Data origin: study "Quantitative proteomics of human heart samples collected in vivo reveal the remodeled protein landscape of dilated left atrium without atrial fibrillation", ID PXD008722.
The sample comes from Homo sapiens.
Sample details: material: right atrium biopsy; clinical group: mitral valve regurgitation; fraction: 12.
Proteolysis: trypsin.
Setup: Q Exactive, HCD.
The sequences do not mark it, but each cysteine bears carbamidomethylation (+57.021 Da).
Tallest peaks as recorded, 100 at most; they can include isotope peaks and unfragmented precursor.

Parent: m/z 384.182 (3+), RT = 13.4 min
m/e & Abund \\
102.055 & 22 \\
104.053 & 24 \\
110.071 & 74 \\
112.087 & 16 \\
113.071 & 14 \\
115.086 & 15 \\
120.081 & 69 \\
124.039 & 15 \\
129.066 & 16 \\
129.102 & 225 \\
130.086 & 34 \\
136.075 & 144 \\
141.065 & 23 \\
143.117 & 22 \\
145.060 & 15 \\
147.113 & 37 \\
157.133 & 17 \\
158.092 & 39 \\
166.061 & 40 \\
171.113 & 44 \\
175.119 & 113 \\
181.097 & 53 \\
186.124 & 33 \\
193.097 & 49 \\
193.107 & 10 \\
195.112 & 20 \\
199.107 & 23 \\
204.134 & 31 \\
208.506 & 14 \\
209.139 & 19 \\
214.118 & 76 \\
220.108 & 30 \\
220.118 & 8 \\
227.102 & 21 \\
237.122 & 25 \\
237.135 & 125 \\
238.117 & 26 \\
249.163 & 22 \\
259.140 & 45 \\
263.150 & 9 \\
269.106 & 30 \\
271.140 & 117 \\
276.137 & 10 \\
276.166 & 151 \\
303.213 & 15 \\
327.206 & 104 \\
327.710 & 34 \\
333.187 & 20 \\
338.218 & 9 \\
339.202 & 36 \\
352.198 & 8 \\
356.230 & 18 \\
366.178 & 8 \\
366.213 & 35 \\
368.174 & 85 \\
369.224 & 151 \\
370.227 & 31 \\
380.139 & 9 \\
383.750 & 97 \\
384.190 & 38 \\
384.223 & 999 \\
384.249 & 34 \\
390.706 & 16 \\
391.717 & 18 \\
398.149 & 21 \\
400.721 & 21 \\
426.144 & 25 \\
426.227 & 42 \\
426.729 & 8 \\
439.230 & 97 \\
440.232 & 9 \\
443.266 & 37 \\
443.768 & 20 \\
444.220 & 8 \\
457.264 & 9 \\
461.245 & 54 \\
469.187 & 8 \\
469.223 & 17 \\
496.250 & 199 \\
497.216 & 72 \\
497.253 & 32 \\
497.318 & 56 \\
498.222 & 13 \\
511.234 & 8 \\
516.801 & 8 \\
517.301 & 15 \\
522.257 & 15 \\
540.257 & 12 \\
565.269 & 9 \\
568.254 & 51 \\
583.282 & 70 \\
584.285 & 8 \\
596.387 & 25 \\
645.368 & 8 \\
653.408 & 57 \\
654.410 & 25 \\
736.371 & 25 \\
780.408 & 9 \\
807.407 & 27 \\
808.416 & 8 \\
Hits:
#1 VHMEASGYTR | secure
Mods: none | Molecular formula: C48H75N15O16S | Calculated mass: 1149.5237 Da | Intensity explained: 31% | Bond coverage: 8 of 9 | Source protein: Isoform 7 of Obscurin (OBSCN, Q5VST9-7) | Order not fixed by the main ion series: V1-H2
Fragment ions:
| m/z | ion |
|---|---|
| 102.055 | Imm-E |
| 104.053 | Imm-M |
| 110.071 | Imm-H |
| 112.087 | Imm-R-NH3 |
| 136.075 | Imm-Y |
| 158.092 | y1-NH3 |
| 175.119 | y1 |
| 209.139 | a2 |
| 220.118 | y3(2+) |
| 237.135 | b2 |
| 259.140 | y2-NH3 |
| 276.166 | y2 |
| 368.174 | b3 |
| 380.139 | int. HME-H2O |
| 398.149 | int. HME |
| 439.230 | y3 |
| 440.232 | y3 iso1 |
| 469.187 | int. HMEA |
| 469.223 | a4 |
| 496.250 | y4 |
| 497.216 | b4 |
| 497.253 | y4 iso1 |
| 498.222 | b4 iso1 |
| 540.257 | a5 |
| 565.269 | y5-H2O |
| 568.254 | b5 |
| 583.282 | y5 |
| 584.285 | y5 iso1 |